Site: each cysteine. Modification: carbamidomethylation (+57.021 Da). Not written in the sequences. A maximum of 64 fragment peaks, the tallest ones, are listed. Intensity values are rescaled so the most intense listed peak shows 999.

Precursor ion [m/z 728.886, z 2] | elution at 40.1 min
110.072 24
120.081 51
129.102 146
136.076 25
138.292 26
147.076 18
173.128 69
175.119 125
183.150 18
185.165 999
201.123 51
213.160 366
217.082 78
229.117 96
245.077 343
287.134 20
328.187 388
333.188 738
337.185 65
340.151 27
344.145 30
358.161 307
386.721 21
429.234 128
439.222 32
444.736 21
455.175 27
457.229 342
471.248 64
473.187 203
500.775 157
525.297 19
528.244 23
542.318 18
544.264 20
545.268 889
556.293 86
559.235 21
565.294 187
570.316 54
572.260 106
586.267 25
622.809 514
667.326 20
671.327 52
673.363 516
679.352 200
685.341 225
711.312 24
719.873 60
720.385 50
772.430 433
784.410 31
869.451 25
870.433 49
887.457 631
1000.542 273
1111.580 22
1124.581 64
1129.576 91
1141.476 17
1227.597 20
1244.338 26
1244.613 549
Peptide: VIDELDVKPDGTR [99%]
PTMs: none
Formula: C62H105N17O23
Identified fragments: 175.119 [y1] | 185.165 [a2] | 201.123 [ID-CO internal] | 213.160 [b2] | 217.082 [DE-CO internal] | 229.117 [ID internal] | 245.077 [DE internal] | 328.187 [b3] | 333.188 [y3] | 337.185 [y6²⁺] | 340.151 [IDE-H2O internal] | 358.161 [IDE internal] | 386.721 [y7²⁺] | 429.234 [a4] | 439.222 [b4-H2O] | 457.229 [b4] | 471.248 [IDEL internal] | 473.187 [DELD internal] | 500.775 [y9²⁺] | 528.244 [y5-NH3] | 542.318 [a5] | 545.268 [y5] | 556.293 [y10-H2O²⁺] | 565.294 [y10²⁺] | 570.316 [b5] | 622.809 [y11²⁺] | 667.326 [b6-H2O] | 673.363 [y6] | 679.352 [y12²⁺] | 685.341 [b6] | 719.873 [precursor-H2O²⁺] | 772.430 [y7] | 784.410 [b7] | 869.451 [y8-H2O] | 870.433 [y8-NH3] | 887.457 [y8] | 1000.542 [y9] | 1111.580 [y10-H2O] | 1124.581 [b10] | 1129.576 [y10] | 1244.613 [y11]

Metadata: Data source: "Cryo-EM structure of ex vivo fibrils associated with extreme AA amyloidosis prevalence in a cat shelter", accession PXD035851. Sample: Felis catus. Recorded for this sample: strain: domestic short hair; material: kidney; health: AA amyloidosis with renal failure; setting: animal shelter. Protein cleavage by trypsin. The instrument was Q Exactive, and the fragmentation method was HCD.